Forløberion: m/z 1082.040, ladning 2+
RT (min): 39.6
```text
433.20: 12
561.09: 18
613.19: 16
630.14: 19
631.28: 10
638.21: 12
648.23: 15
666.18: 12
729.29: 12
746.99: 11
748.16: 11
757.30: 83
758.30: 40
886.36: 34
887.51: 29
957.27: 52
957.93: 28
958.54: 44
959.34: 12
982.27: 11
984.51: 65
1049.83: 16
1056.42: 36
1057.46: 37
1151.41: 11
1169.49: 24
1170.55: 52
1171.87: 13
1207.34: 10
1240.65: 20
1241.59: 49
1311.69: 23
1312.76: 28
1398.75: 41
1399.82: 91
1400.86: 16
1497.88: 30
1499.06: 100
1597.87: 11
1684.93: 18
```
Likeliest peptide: STGSM(ox)SVVSAALVAEPVQNGSR (prob. 99%)
Formula: C88H151N27O34S
Theoretical neutral mass: 2162.0637 Da
Intensity explained: 40%
Backbone bonds with an ion: 11 of 21
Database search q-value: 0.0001
Protein match: Ras GTPase-activating protein nGAP (RASAL2, Q9UJF2)
Species: Homo sapiens
Assigned peaks: y4 at 433.20 | y5 at 561.09 | y7 at 757.30 | y8 at 886.36 | y9 at 957.27 | y10 at 1056.42 | y11 at 1169.49 | y12 at 1240.65 | y13 at 1311.69 | y14 at 1398.75 | y15 at 1497.88 | b7 at 666.18 | y11-H2O at 1151.41 | b7-H2O at 648.23 | a7 at 638.21 | y7 iso1 at 758.30

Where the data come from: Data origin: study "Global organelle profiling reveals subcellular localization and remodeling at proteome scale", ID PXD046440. Species listed for the study: Homo sapiens and Human coronavirus OC43. Protein digestion was performed with trypsin. Instrument used: Orbitrap Fusion Lumos. Fragmentation used: HCD. MS2 resolution: low (0.5 m/z tolerance).